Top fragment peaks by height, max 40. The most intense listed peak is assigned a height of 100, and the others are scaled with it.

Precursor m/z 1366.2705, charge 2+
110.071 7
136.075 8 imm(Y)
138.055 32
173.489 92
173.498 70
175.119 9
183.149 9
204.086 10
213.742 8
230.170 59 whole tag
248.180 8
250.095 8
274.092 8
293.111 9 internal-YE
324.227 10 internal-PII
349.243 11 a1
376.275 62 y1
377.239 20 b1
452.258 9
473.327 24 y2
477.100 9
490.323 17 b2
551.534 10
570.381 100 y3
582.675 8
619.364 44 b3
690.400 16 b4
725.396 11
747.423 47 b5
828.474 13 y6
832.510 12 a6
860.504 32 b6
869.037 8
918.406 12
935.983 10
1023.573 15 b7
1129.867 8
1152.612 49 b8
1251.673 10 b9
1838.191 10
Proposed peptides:
- [TMT6plex]-FLEAGIYEVPIIITDSGNPPK[TMT6plex]	0.99
Modifications: a TMT 6/10/11-plex tag on the N-terminus and a TMT 6/10/11-plex tag on K21; Order not shown by the fragments: P10-D15, S16-N18

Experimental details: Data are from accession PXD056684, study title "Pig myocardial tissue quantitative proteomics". Taxonomy: Sus scrofa domesticus. Sample conditions: strain: Large White; material: myocardial tissue. The digestion used trypsin. Run on Orbitrap Fusion, fragmented with HCD.